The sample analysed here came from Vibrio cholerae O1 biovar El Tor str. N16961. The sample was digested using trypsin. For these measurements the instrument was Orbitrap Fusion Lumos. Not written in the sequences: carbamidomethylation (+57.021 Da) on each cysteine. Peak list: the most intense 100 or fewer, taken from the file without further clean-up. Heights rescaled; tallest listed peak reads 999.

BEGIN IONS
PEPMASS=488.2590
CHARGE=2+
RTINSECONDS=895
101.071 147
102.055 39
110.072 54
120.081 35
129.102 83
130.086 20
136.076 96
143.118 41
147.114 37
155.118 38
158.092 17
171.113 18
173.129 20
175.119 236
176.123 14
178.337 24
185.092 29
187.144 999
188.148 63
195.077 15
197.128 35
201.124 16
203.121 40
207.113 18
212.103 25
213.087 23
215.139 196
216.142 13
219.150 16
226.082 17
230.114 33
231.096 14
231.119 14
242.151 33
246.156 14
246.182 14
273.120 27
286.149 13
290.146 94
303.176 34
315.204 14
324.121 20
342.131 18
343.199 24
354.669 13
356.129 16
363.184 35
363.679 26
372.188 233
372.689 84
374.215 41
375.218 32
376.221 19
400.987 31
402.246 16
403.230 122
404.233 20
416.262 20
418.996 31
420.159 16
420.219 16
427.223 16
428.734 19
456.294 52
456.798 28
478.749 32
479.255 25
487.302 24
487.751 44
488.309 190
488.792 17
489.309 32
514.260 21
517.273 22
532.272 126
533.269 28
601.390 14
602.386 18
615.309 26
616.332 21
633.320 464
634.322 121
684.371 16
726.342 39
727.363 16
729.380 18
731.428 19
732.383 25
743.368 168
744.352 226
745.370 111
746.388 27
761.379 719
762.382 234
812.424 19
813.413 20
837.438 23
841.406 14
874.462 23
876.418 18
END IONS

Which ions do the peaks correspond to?
y1 +R 175.12
y2 +D 290.15
y3 +I 403.23
y4 +E 532.27
y5 +T 633.32
y6 +Q 761.38
y7 +L 874.46
b2 +TL 215.14
b3 +Q 343.20
y1-NH3 158.09
y2-NH3 273.12
y4-H2O 514.26
y5-H2O 615.31
y6-H2O 743.37
y6-NH3 744.35
y6-H2O++ 372.19
y7-H2O++ 428.73
b2-H2O 197.13
b4-NH3 427.22
a2 187.14
a3 315.20
int. QT-H2O 212.10
int. TE-H2O 213.09
int. QT 230.11
int. TE 231.10
int. LQ 242.15
immonium Q 101.07
immonium E 102.06
y1 13C 176.12
a2 13C 188.15
b2 13C 216.14
y6-H2O++ 13C 372.69
y3 13C 404.23
y5 13C 634.32
y6 13C 762.38

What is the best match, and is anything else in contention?
TLQTEIDR (confidence 99%)

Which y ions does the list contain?
y1, y2, y3, y4, y5, y6 and y7.

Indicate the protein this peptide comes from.
FAD:protein FMN transferase (apbE, A5F5Y3), residues 50 to 57.

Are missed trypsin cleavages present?
None were missed.

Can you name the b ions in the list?
b2 and b3.